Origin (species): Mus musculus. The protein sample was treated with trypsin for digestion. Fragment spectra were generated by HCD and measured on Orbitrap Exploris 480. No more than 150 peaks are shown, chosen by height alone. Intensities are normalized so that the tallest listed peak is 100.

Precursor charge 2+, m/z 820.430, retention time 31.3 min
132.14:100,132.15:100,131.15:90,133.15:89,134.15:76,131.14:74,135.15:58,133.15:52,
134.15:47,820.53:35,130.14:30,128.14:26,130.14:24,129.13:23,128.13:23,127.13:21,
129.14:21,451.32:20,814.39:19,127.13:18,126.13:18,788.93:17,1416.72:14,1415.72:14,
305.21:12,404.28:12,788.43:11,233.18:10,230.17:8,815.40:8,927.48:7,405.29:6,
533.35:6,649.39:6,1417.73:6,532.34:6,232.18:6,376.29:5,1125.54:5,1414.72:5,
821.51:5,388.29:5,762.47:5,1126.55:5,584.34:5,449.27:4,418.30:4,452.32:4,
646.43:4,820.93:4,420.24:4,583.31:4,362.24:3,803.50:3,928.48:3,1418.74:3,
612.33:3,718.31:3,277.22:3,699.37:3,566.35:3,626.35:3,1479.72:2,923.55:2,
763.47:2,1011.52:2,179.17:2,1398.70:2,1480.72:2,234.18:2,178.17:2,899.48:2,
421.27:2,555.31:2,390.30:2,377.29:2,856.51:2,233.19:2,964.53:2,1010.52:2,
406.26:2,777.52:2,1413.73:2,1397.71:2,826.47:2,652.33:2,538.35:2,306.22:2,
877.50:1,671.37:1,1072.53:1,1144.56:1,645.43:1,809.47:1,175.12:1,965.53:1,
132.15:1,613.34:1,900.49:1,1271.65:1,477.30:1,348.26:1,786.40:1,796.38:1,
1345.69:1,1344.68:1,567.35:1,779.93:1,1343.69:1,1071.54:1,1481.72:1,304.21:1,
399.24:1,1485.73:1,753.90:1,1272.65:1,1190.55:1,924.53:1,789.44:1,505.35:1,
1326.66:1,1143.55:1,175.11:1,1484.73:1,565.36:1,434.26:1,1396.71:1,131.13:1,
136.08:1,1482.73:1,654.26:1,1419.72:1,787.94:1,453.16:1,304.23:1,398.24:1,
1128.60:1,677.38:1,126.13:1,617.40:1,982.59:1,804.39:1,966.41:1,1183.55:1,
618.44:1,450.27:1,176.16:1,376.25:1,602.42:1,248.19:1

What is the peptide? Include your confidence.
(tmtpro)-GSYSDLM(ox)DK(tmtpro)
Confidence: high, 99%

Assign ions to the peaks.
126.13: reporter, 126.13: reporter, 127.13: reporter, 127.13: reporter, 128.13: reporter, 128.14: reporter, 129.13: reporter, 129.14: reporter, 130.14: reporter, 130.14: reporter, 131.13: reporter, 131.14: reporter, 131.15: reporter, 132.14: reporter, 132.15: reporter, 132.15: reporter, 133.15: reporter, 133.15: reporter, 134.15: reporter, 134.15: reporter, 135.15: reporter, 136.08: immonium Y, 305.21: cleaved tag, 306.22: cleaved tag+i, 362.24: b1, 421.27: a2, 449.27: b2, 450.27: b2+i, 451.32: y1, 452.32: y1+i, 453.16: int. SYSD, 566.35: y2, 567.35: y2+i, 584.34: a3, 612.33: b3, 613.34: b3+i, 649.39: y3-CH4SO, 671.37: a4, 699.37: b4, 762.47: y4-CH4SO, 763.47: y4-CH4SO+i, 786.40: a5, 788.43: p-CH4SO²⁺, 788.93: p-CH4SO²⁺+i, 789.44: p-CH4SO²⁺+2i, 796.38: b5-H2O, 814.39: b5, 815.40: b5+i, 826.47: y4, 877.50: y5-CH4SO, 899.48: a6, 900.49: a6+i, 927.48: b6, 928.48: b6+i, 964.53: y6-CH4SO, 965.53: y6-CH4SO+i, 1010.52: y6-H2O, 1125.54: b8-CH4SO, 1126.55: b8-CH4SO+i

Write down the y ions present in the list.
y1, y2 and y4.

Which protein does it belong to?
ATP-binding cassette sub-family C member 2 (Abcc2, Q8VI47), residues 841 to 849; number of other genes with the same peptide: 1.